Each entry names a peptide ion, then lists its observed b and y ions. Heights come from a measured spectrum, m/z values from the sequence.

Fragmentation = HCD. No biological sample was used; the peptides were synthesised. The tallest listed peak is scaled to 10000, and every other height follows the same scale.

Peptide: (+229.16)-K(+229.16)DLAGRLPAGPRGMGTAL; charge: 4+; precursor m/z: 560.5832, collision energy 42
132.10|6401 <y1>
203.14|2500 <y2>
294.22|1300 <b1^2>
351.73|10000 <b2^2>
367.24|4500 <b6^3>
408.27|2000 <b3^2>
443.79|2400 <b4^2>
460.96|500 <b9^3>
472.30|2700 <b5^2>
479.97|1300 <b10^3>
512.32|700 <b11^3>
550.35|1200 <b6^2>
564.35|400 <b12^3>
583.36|400 <b13^3>
587.43|500 <b1>
606.90|300 <b7^2>
627.04|500 <b14^3>
646.05|700 <b15^3>
679.73|700 <b16^3>
702.46|1100 <b2>
712.89|1200 <y15^2>
719.45|500 <b10^2>
769.44|1801 <y16^2>
802.42|400 <y8>
859.45|800 <y9>
930.48|600 <y10>
1027.54|2600 <y11>
1140.62|700 <y12>

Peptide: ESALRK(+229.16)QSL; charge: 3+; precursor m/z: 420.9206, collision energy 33
132.10|3201 <y1>
217.08|400 <b2>
219.13|2800 <y2>
430.78|6401 <y5^2>
457.78|2200 <b6^2>
487.32|5898 <y6^2>
522.84|10000 <y7^2>
565.33|200 <b8^2>
566.36|6299 <y8^2>
704.45|900 <y4>

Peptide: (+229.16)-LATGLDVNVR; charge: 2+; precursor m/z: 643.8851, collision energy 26
175.12|5000 <y1>
343.25|2500 <b1>
487.30|10000 <y4>
800.47|10000 <b6>
944.52|5000 <y9>

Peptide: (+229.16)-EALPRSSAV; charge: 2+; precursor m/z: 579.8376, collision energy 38
118.09|800 <y1>
189.12|1500 <y2>
359.21|2900 <b1>
398.75|3201 <b5^2>
430.25|2900 <b2>
442.26|3899 <b6^2>
485.78|1000 <b7^2>
543.33|10000 <b3>
616.34|2000 <y6>
640.39|400 <b4>
729.43|1100 <y7>
800.46|3501 <y8>

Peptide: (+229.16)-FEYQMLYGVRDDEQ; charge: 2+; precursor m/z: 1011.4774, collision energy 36
147.08|1200 <y1>
377.24|6401 <b1>
506.28|9502 <b2>
662.27|700 <y5>
669.34|4099 <b3>
758.89|1600 <b10^2>
797.40|7998 <b4>
816.41|2200 <b11^2>
818.36|2900 <y7>
873.92|10000 <b12^2>
928.44|8599 <b5>
938.44|2600 <b13^2>
981.43|2200 <y8>
1041.53|5400 <b6>
1094.51|1700 <y9>
1204.59|1500 <b7>
1225.55|2700 <y10>
1261.61|2200 <b8>
1353.61|900 <y11>
1360.68|600 <b9>
1516.67|2300 <y12>
1645.72|1000 <y13>

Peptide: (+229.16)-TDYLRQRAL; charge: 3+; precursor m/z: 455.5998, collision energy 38
132.10|800 <y1>
203.14|400 <y2>
322.20|300 <y5^2>
331.22|700 <b1>
359.24|400 <y3>
378.75|200 <y6^2>
439.75|800 <b5^2>
446.24|10000 <b2>
460.28|5698 <y7^2>
487.30|1700 <y4>
503.78|400 <b6^2>
517.79|400 <y8^2>
609.31|3401 <b3>
643.40|100 <y5>
722.39|500 <b4>

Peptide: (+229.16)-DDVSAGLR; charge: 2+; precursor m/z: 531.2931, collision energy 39
175.12|10000 <y1>
288.20|600 <y2>
345.20|2300 <b1>
416.26|1000 <y4>
460.22|8799 <b2>
503.29|1400 <y5>
559.29|3000 <b3>
602.36|7598 <y6>
646.32|5098 <b4>
717.39|6299 <y7>
774.38|7100 <b6>

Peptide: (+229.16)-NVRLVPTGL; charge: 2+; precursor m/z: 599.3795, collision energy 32
132.10|18 <y1>
189.12|30 <y2>
290.17|39 <y3>
344.21|27 <b1>
356.74|33 <b4^2>
387.22|299 <y4>
406.27|129 <b5^2>
443.28|15 <b2>
454.80|54 <b6^2>
486.29|15 <y5>
505.32|81 <b7^2>
533.83|87 <b8^2>
599.38|10000 <y6>
712.47|12 <b4>
755.48|9 <y7>
811.54|102 <b5>
854.55|18 <y8>
1009.64|9 <b7>

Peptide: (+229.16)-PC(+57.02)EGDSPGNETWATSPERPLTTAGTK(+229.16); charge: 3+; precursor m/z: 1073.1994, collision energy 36
376.28|2500 <y1>
477.32|500 <y2>
487.25|1000 <b2>
534.34|1000 <y3>
587.36|2500 <y9^2>
605.38|1000 <y4>
616.30|2000 <b3>
673.32|500 <b4>
700.41|1000 <y11^2>
706.43|500 <y5>
743.92|500 <y12^2>
788.34|10000 <b5>
794.45|500 <y13^2>
807.48|1000 <y6>
875.38|3000 <b6>
973.53|1500 <y16^2>
1017.61|3000 <y8>
1029.45|500 <b8>
1100.99|1000 <b18^2>
1123.58|500 <y19^2>
1143.49|500 <b9>
1172.11|2000 <y20^2>
1215.63|4500 <y21^2>
1272.54|1000 <b10>
1301.65|1000 <y23^2>
1373.58|1000 <b11>

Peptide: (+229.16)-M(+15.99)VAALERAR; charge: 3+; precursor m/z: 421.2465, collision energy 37
175.12|10000 <y1>
201.63|3000 <y3^2>
246.16|2000 <y2>
322.70|800 <y5^2>
358.21|1100 <y6^2>
377.21|1500 <b1>
393.73|1000 <y7^2>
402.26|700 <y3>
443.27|3899 <y8^2>
476.27|1500 <b2>
531.30|1000 <y4>
544.31|500 <b8^2>
547.31|900 <b3>
618.35|1200 <b4>
644.38|800 <y5>
715.42|400 <y6>
786.46|600 <y7>

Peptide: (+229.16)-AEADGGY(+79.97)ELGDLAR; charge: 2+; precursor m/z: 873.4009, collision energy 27
175.12|3000 <y1>
246.16|600 <y2>
301.21|1700 <b1>
359.24|5898 <y3>
430.25|2100 <b2>
474.27|500 <y4>
501.29|900 <b3>
531.29|600 <y5>
616.31|10000 <b4>
644.37|1100 <y6>
673.34|400 <b5>
730.36|300 <b6>
1102.43|1200 <b8>
1130.49|6299 <y10>
1215.51|600 <b9>
1245.51|900 <y11>
1316.55|1100 <y12>
1387.56|3101 <b11>
1500.65|300 <b12>
1571.68|700 <b13>

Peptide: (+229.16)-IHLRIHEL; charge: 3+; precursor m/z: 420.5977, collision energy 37
132.10|2800 <y1>
240.66|1400 <b2^2>
297.20|300 <b3^2>
343.25|4299 <b1>
375.25|10000 <b4^2>
398.20|400 <y3>
431.79|1801 <b5^2>
480.31|4199 <b2>
500.32|7300 <b6^2>
564.85|900 <b7^2>
593.40|1200 <b3>
667.39|600 <y5>
749.50|400 <b4>
780.47|600 <y6>
862.58|600 <b5>
917.53|200 <y7>

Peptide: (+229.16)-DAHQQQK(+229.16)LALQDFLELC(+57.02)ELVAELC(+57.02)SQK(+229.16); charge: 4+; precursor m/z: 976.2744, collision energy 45
341.18|2000 <b4^2>
345.20|3101 <b1>
376.28|6699 <y1>
405.21|1000 <b5^2>
416.23|1801 <b2>
432.25|2600 <b7^3>
469.24|700 <b6^2>
469.94|2900 <b8^3>
493.62|5298 <b9^3>
504.33|2400 <y2>
531.32|2200 <b10^3>
553.29|3301 <b3>
574.00|1400 <b11^3>
591.37|5400 <y3>
612.34|8701 <b12^3>
647.87|3999 <b7^2>
661.37|2700 <b13^3>
681.35|1500 <b4>
699.06|500 <b14^3>
704.41|3999 <b8^2>
739.93|5898 <b9^2>
742.08|900 <b15^3>
751.40|5000 <y4>
796.47|3201 <b10^2>
809.41|900 <b5>
860.50|2200 <b11^2>
864.48|2500 <y5>
918.01|10000 <b12^2>
937.47|1100 <b6>
991.55|3000 <b13^2>
993.52|1801 <y6>
1048.09|1200 <b14^2>
1064.56|2900 <y7>
1112.61|3000 <b15^2>
1163.63|1300 <y8>
1276.71|600 <y9>